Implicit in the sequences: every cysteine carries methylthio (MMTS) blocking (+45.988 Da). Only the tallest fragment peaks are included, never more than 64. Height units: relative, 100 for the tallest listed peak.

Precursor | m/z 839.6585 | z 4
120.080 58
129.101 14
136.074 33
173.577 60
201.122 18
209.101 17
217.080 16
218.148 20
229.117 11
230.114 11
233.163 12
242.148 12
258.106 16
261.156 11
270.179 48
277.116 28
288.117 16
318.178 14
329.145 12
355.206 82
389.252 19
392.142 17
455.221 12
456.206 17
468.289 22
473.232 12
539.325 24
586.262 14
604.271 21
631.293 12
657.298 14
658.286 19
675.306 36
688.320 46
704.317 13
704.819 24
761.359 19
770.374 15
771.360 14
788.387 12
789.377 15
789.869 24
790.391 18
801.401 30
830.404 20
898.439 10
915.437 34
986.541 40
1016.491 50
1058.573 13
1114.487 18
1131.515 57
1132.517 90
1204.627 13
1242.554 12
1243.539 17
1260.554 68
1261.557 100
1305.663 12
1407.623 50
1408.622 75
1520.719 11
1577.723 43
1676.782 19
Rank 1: QSSAVMALQEASEAYLVGLFEDTNLCAIHAK
How sure: 0.99
PTMs: only the fixed ones; Chemical formula: C145H231N37O48S3; Calculated monoisotopic mass: 3354.5934 Da; Mass error: +3.4 ppm; Explained intensity: 78%; Neutral mass: 3354.605 Da
Peak annotations: 1261.557 y11 13C, 355.206 y3, 1408.622 y12 13C, 1260.554 y11, 120.080 immonium F, 1131.515 y10, 1407.623 y12, 1016.491 y9, 270.179 int LVG, 688.320 y6, 1577.723 y14, 675.306 b7, 915.437 y8, 136.074 immonium Y, 801.401 y7, 277.116 int FE, 539.325 y5, 468.289 y4, 604.271 b6, 218.148 y2, 1676.782 y15, 658.286 b7-NH3, 201.122 y2-NH3, 1114.487 y10-NH3, 1243.539 y11-NH3, 456.206 b5-NH3, 392.142 int FED, 209.101 int HA, 288.117 int EAS, 217.080 int SE, 258.106 int QE, 789.377 y14^2+, 770.374 b8-H2O, 657.298 b7-H2O, 318.178 int GLF, 771.360 b8-NH3, 586.262 b6-H2O, 129.101 y1-H2O, 704.317 y12^2+, 1242.554 y11-H2O, 455.221 b5-H2O, 473.232 b5, 329.145 int QEA, 788.387 b8, 242.148 int LQ, 233.163 int LF-CO, 1520.719 y13, 261.156 int LF, 230.114 y6^3+, 898.439 b9-H2O

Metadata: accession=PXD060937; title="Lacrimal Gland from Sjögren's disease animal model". organism=Mus musculus. Sample details: material: lacrimal gland; strain: NOR/LtJ (NOD-derived); health: Sjögren's disease model (dry eye); time: 38 weeks of age; extract: urea lysate, S-Trap tryptic digest. The protease here was trypsin. The peptide ions were fragmented by HCD; the mass spectrometer was Orbitrap Fusion ETD.